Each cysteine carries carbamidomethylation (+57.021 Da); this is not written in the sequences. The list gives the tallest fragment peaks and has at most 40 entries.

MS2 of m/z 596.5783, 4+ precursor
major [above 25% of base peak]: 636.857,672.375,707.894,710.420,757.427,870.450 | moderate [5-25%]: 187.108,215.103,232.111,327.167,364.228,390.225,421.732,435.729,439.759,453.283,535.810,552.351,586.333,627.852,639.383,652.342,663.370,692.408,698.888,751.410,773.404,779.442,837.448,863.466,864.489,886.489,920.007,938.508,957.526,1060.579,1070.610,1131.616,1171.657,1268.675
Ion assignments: y13^2 (707.894), y12^2 (672.375), b8 (870.450), y11^2 (636.857), y14^2 (757.427), b7 (710.420), y13-H2O^2 (698.888), y8 (957.526), y12-H2O^2 (663.370), y10^2 (586.333), b8^2 (435.729), y9 (1070.610), b6 (639.383), b5 (552.351), y7 (886.489), y15^2 (837.448), y10 (1171.657), y11-H2O^2 (627.852), b7-H2O (692.408), b4 (453.283), y6 (773.404), VS internal (187.108), y9^2 (535.810)
Sequence: NPKIVSACVAATTLALREFGHK
Assignment confidence: very strong
Modifications: only the fixed ones | Monoisotopic mass: 2382.2842 Da | Neutral mass: 2382.284 Da | Order taken from the database: N1-I4, R17-K22

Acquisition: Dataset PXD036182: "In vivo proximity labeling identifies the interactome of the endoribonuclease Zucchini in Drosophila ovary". This one is from Drosophila melanogaster. The protease used was trypsin. Measured on Orbitrap Eclipse (HCD).